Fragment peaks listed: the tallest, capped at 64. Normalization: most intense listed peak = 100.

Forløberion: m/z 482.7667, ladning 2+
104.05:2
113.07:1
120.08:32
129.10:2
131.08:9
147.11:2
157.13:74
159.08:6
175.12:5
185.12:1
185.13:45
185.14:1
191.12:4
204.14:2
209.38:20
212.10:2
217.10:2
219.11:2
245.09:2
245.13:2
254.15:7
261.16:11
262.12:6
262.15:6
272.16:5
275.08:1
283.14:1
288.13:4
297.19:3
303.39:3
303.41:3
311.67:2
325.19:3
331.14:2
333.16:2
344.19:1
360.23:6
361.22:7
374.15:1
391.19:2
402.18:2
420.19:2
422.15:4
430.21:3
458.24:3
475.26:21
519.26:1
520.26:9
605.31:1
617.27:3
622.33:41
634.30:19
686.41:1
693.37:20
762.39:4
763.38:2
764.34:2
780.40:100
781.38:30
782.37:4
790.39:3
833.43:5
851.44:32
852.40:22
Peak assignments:
- y1+ +R, 175.12
- y2+ +S, 262.15
- y3+ +V, 361.22
- y4+ +N, 475.26
- y5+ +F, 622.33
- y5++, 311.67
- y6+ +A, 693.37
- y7+ +S, 780.40
- y8+ +A, 851.44
- b2+ +LA, 185.13
- b3+ +S, 272.16
- y2-NH3+, 245.13
- y3-NH3+, 344.19
- y4-NH3+, 458.24
- y5-NH3+, 605.31
- y7-H2O+, 762.39
- y7-NH3+, 763.38
- y8-H2O+, 833.43
- b3-H2O+, 254.15
- b4-H2O+, 325.19
- a2+, 157.13
- AS-CO internal, 131.08
- AS internal, 159.08
- AF-CO internal, 191.12
- AF internal, 219.11
- FN internal, 262.12
- AFN internal, 333.16
- SAFN internal, 420.19
- F immonium, 120.08
Peptide candidates: {"LASAFNVSR": "99%"}
Mods: none
Molecular formula: C42H69N13O13
Mass error: +5.2 ppm
Measured neutral mass: 963.519 Da
Probably mixed in: LAFNC[Carbamidomethyl]VGGK, 2+, precursor 483.25. Ions: y1+ 147.11, y2+ 204.14, y3+ 261.16, y4+ 360.23, y5+ 520.26, y6+ 634.30, y8+ 852.40

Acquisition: The sample under study is from Drosophila melanogaster. Digestion: trypsin. Peptide fragmentation: HCD.